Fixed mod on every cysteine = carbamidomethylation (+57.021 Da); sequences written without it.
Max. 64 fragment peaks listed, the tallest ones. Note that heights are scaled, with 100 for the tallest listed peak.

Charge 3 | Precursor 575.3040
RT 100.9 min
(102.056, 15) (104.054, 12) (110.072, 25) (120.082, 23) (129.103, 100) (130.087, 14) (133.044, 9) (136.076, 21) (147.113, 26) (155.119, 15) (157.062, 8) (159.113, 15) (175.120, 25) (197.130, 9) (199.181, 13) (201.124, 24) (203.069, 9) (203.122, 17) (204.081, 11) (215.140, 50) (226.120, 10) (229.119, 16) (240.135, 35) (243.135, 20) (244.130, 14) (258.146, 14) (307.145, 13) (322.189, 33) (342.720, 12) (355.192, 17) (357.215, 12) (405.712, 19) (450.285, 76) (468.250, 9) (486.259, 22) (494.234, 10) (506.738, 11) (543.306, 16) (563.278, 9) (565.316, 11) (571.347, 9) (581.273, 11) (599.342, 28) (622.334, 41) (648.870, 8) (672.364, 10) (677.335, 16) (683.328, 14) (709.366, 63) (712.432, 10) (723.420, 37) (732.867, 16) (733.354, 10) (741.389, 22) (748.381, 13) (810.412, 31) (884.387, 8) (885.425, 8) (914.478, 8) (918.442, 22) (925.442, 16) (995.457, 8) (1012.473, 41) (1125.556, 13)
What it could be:
1) LEKDIISDTSGDFRK [firm, 99%]
Modifications: none; Elemental formula: C74H122N20O27; Monoisotopic mass: 1722.8788 Da; Mass error: +6.6 ppm; Explained intensity: 68%; Backbone bonds with an ion: 12 of 14; Observed mass: 1722.890 Da; Order taken from the database: L1-E2, F13-R14
Annotated peaks: 102.056: imm(E) | 120.082: imm(F) | 129.103: y1-H2O+ | 130.087: y1-NH3+ | 147.113: y1+ | 201.124: internal IS | 203.069: internal SD | 215.140: a2+ | 229.119: internal DI | 240.135: internal EK-H2O | 243.135: b2+ | 244.130: internal KD | 258.146: internal EK | 355.192: y6++ | 357.215: internal KDI | 405.712: y7++ | 450.285: y3+ | 468.250: b4-H2O+ | 486.259: b4+ | 506.738: y9++ | 563.278: y10++ | 565.316: y4+ | 571.347: a5+ | 599.342: b5+ | 622.334: y5+ | 677.335: y12++ | 709.366: y6+ | 712.432: b6+ | 732.867: y13-NH3++ | 741.389: y13++ | 810.412: y7+ | 914.478: b8+ | 925.442: y8+ | 995.457: y9-NH3+ | 1012.473: y9+ | 1125.556: y10+

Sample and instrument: In terms of species, the sample is from Homo sapiens. Experimental condition: material: cell line; strain: OVCA433. Tandem mass spectra were obtained by HCD.